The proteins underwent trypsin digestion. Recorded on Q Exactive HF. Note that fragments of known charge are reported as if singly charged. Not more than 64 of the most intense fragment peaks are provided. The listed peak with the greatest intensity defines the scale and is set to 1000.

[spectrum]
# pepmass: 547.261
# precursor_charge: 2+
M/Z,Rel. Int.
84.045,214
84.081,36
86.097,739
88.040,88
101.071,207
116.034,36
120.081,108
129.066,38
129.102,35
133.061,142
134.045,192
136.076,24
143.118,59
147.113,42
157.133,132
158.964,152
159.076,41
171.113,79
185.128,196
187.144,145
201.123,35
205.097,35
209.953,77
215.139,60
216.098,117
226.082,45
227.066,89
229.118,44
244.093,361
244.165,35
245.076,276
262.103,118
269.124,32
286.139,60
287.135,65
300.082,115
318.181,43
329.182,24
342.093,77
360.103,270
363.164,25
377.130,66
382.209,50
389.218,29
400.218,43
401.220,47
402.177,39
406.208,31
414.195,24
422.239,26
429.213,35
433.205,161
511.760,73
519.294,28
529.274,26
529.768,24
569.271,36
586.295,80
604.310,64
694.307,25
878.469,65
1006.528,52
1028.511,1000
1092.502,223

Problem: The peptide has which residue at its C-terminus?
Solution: That is aspartate (D).

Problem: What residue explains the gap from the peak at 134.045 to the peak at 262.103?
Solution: With a residue mass of 128.059, glutamine (Q) matches the gap of 128.058.

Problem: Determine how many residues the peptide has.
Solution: Residues: 10.

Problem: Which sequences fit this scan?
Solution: IASQFGLDQD (99%)

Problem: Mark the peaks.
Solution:
84.05 → immonium Q-NH3
86.10 → immonium L/I
88.04 → immonium D
101.07 → immonium Q
116.03 → y1-H2O
120.08 → immonium F
134.05 → y1
143.12 → internal-GL-CO
157.13 → a2
159.08 → internal-AS
171.11 → internal-GL
185.13 → b2
201.12 → internal-LD-CO
205.10 → internal-FG
216.10 → internal-SQ
229.12 → internal-LD
244.09 → y2-H2O
244.17 → a3
245.08 → y2-NH3
262.10 → y2
269.12 → internal-ASQ-H2O
286.14 → internal-GLD
287.14 → internal-ASQ
318.18 → internal-FGL
360.10 → y3-NH3
363.16 → internal-SQF
377.13 → y3
382.21 → b4-H2O
400.22 → b4
414.20 → internal-GLDQ
433.21 → internal-FGLD
529.27 → b5-H2O
586.30 → b6-H2O
604.31 → b6
694.31 → y6